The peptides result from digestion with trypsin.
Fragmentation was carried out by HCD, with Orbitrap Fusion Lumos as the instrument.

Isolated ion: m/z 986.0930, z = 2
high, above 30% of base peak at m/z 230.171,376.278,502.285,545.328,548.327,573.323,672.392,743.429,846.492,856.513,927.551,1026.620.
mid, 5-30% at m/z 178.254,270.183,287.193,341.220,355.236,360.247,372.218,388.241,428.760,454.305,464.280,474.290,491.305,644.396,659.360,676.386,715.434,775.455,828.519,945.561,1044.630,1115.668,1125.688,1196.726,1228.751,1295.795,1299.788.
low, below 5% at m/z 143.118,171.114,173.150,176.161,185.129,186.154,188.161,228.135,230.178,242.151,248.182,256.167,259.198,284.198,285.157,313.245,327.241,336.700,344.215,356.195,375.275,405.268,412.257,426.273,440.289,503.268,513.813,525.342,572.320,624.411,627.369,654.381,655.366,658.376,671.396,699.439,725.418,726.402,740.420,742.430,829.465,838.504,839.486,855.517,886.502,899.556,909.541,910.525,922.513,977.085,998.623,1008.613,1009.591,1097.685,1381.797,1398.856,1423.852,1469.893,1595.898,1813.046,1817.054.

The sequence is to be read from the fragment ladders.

Neutral precursor mass: 1970.171 Da, from m/z 986.0930 at charge 2+.

y series, C-terminal residue first, counted from water plus a proton (19.018):
y1 376.278: +357.260 = K(+229.16)
y2 491.305: +115.027 = D
y3 548.327: +57.022 = G
y4 676.386: +128.059 = Q
y5 775.455: +99.069 = V
y6 846.492: +71.037 = A
y7 945.561: +99.069 = V
y8 1044.630: +99.069 = V
y9 1115.668: +71.038 = A
y10 1228.751: +113.083 = L/I
y11 1299.788: +71.037 = A
y12 1398.856: +99.068 = V
y13 1469.893: +71.037 = A
Step from the last y ion to MH+: 501.29 = unidentified residues

Stepping through the b ions from the N-terminus, beginning from a proton (1.007):
b1 287.193: +286.186 = G with the terminal +229.16
b2 388.241: +101.048 = T
b3 502.285: +114.044 = N
b4 573.323: +71.038 = A
b5 672.392: +99.069 = V
b6 743.429: +71.037 = A
b7 856.513: +113.084 = L/I
b8 927.551: +71.038 = A
b9 1026.620: +99.069 = V
b10 1125.688: +99.068 = V
b11 1196.726: +71.038 = A
b12 1295.795: +99.069 = V
b13 1423.852: +128.057 = Q
b15 1595.898: +172.046 = a mass that would fit D + G
Going from the last b ion to the whole peptide (MH+ minus water): 357.27 = K(+229.16)

So the match is [TMT6plex]-GTNAVAIAVVAVQGDK[TMT6plex], and its mass works out to 1970.157 Da. The mass differences alone cannot distinguish L from I.

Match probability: 99%
Ions assigned: 143.118: internal-AV-CO, 171.114: internal-AV, 185.129: internal-AI, 228.135: internal-VQ, 230.171: cleaved tag, 242.151: internal-AVA, 256.167: internal-AIA, 259.198: a1, 270.183: internal-AVV, 284.198: internal-VAI, 285.157: internal-NAV, 287.193: b1, 341.220: internal-AVVA, 355.236: internal-AVAI, 356.195: internal-NAVA, 360.247: a2, 376.278: y1, 388.241: b2, 474.290: a3, 491.305: y2, 502.285: b3, 513.813: y8-H2O++, 545.328: a4, 548.327: y3, 573.323: b4, 644.396: a5, 654.381: b5-H2O, 655.366: b5-NH3, 658.376: y4-H2O, 659.360: y4-NH3, 672.392: b5, 676.386: y4, 715.434: a6, 725.418: b6-H2O, 726.402: b6-NH3, 743.429: b6, 775.455: y5, 828.519: a7, 829.465: y6-NH3, 838.504: b7-H2O, 839.486: b7-NH3, 846.492: y6, 856.513: b7, 899.556: a8, 909.541: b8-H2O, 910.525: b8-NH3, 927.551: b8, 945.561: y7, 977.085: precursor-H2O++, 998.623: a9, 1008.613: b9-H2O, 1009.591: b9-NH3, 1026.620: b9, 1044.630: y8, 1115.668: y9, 1125.688: b10, 1196.726: b11, 1228.751: y10, 1295.795: b12, 1299.788: y11, 1398.856: y12, 1423.852: b13, 1469.893: y13, 1595.898: b15